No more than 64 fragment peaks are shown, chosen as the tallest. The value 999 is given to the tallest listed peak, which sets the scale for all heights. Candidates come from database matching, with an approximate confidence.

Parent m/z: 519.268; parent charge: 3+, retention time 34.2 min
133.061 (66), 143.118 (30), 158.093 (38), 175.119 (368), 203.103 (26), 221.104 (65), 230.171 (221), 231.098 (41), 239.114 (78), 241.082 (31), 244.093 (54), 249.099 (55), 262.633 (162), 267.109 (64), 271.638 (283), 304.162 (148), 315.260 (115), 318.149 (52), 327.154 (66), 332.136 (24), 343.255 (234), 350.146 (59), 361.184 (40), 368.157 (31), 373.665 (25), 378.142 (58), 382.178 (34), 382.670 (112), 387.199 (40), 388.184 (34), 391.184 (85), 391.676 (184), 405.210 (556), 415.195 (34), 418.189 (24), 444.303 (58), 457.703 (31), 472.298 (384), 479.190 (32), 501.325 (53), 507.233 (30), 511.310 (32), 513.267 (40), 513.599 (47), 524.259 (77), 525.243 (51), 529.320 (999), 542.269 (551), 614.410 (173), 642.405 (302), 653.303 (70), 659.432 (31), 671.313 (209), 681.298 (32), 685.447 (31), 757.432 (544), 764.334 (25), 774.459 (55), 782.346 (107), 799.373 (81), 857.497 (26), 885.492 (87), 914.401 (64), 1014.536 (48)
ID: (tmt)-LEGLDQEHTER
Est. probability: 99%
Modified residues: a TMT 6/10/11-plex tag on the N-terminus; Calculated monoisotopic mass: 1554.7841 Da; Share of listed intensity explained: 90%; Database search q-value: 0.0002; Measured neutral mass: 1554.782 Da; Order taken from the database: none
Annotated peaks:
133.061 66 unknown
143.118 30 unknown
158.093 38 y1-17
175.119 368 y1
203.103 26 TE-28 internal
221.104 65 HT-18 internal
230.171 221 tag ion
231.098 41 TE internal
239.114 78 HT internal
241.082 31 unknown
244.093 54 DQ internal
249.099 55 EH-18 internal
262.633 162 y4-18(2+)
267.109 64 EH internal
271.638 283 y4(2+)
304.162 148 y2
315.260 115 a1
318.149 52 unknown
327.154 66 y5-18(2+)
332.136 24 unknown
343.255 234 b1
350.146 59 EHT-18 internal
361.184 40 unknown
368.157 31 EHT internal
373.665 25 unknown
378.142 58 unknown
382.178 34 unknown
382.670 112 unknown
387.199 40 y3-18
388.184 34 y3-17
391.184 85 y6-18(2+)
391.676 184 y6-17(2+)
405.210 556 y3
415.195 34 unknown
418.189 24 unknown
444.303 58 a2
457.703 31 y7(2+)
472.298 384 b2
479.190 32 unknown
501.325 53 a3
507.233 30 unknown
511.310 32 b3-18
513.267 40 prec-18(3+)
513.599 47 prec-17(3+)
524.259 77 y4-18
525.243 51 y4-17
529.320 999 b3
542.269 551 y4
614.410 173 a4
642.405 302 b4
653.303 70 y5-18
659.432 31 unknown
671.313 209 y5
681.298 32 unknown
685.447 31 unknown
757.432 544 b5
764.334 25 unknown
774.459 55 unknown
782.346 107 y6-17
799.373 81 y6
857.497 26 a6
885.492 87 b6
914.401 64 y7
1014.536 48 b7

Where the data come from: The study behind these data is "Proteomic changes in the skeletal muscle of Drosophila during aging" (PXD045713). Origin (species): Drosophila melanogaster. Digest: trypsin. Mass spectrometer: Orbitrap Fusion. Fragmentation method: HCD.